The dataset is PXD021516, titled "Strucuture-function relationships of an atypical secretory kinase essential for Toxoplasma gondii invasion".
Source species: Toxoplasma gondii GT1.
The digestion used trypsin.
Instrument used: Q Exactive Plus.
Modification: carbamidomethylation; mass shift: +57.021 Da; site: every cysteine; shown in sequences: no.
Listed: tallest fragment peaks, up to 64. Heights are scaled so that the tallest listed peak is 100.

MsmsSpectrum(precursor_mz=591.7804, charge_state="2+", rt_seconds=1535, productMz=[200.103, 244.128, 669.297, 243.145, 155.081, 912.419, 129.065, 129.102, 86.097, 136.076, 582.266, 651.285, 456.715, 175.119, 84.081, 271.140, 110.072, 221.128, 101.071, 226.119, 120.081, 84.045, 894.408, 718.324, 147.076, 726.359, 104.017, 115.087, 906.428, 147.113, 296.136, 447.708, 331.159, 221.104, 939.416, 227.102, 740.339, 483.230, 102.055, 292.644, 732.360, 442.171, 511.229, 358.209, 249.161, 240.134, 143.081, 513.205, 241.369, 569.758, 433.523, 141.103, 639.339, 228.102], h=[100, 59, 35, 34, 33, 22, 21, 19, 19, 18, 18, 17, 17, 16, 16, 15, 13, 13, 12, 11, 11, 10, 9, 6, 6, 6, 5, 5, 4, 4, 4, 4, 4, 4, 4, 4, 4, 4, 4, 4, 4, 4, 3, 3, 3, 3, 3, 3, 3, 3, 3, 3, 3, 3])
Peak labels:
147.076 → y1 +Q
244.128 → y2 +P
331.159 → y3 +S
912.419 → y8
456.715 → y8²⁺
129.065 → b2 +AG
200.103 → b3 +A
271.140 → b4 +A
226.119 → y2-H2O
227.102 → y2-NH3
669.297 → y6-NH3
894.408 → y8-H2O
447.708 → y8-H2O²⁺
483.230 → y9-H2O²⁺
101.071 → a2
243.145 → a4
115.087 → int AA-CO
143.081 → int AA
240.134 → int AAP
296.136 → int HAS
511.229 → int PEFH
582.266 → int PEFHA
84.045 → imm. E-H2O
102.055 → imm. E
110.072 → imm. H
120.081 → imm. F
Proposed sequence: AGAAPEFHASPQ
Match confidence: 99%
Next best: nothing close
PTMs: none
Formula: C52H75N15O17
Theoretical neutral mass: 1181.5465 Da
Mass error: -0.2 ppm
Backbone bonds with an ion: 6 of 11
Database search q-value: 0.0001
Protein's organism: Toxoplasma gondii
Neutral mass: 1181.546 Da
Order not shown by the fragments: A1-G2, P5-A9